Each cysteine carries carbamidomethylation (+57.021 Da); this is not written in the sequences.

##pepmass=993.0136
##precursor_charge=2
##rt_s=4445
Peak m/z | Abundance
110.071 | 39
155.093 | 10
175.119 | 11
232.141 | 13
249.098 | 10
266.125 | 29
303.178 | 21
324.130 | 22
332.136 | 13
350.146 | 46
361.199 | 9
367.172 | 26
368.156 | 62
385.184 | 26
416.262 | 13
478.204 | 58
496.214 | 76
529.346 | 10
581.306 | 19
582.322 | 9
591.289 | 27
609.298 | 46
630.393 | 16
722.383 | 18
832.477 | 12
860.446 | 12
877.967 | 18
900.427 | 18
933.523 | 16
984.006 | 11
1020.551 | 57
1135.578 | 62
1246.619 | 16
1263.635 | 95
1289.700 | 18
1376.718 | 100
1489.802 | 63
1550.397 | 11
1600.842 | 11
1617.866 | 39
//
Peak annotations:
mz,ion
110.071,immonium H
175.119,y1+
232.141,y2+
266.125,int. HQ
303.178,y3+
350.146,b3-H2O+
367.172,int. THQ
368.156,b3+
416.262,y4+
478.204,b4-H2O+
496.214,b4+
529.346,y5+
581.306,a5+
591.289,b5-H2O+
609.298,b5+
630.393,y6+
722.383,b6+
832.477,y8+
877.967,y16++
933.523,y9+
984.006,prec-H2O++
1020.551,y10+
1135.578,y11+
1246.619,y12-NH3+
1263.635,y12+
1376.718,y13+
1489.802,y14+
1600.842,y15-NH3+
1617.866,y15+
Potential peptides: {"ETHQLLQDSTMATLLAGR": "almost certain, 99%"}
Chemical formula: C83H141N25O29S
Monoisotopic mass: 1984.0048 Da
Precursor mass error: +4.0 ppm
Explained intensity: 87%
Backbone bonds with an ion: 15 of 17

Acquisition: Biological source: Homo sapiens. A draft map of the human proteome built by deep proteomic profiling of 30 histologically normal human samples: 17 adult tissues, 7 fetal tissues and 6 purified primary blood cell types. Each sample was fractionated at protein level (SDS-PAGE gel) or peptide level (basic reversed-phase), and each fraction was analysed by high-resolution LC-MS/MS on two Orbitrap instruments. Sample details: clinical group: histologically normal; time: adult; material: ovary; extract: SDS-PAGE gel protein fractionation; method: gel fractionation, LTQ Orbitrap Elite; fraction: 03. Protein cleavage by trypsin. Spectra were acquired by HCD fragmentation.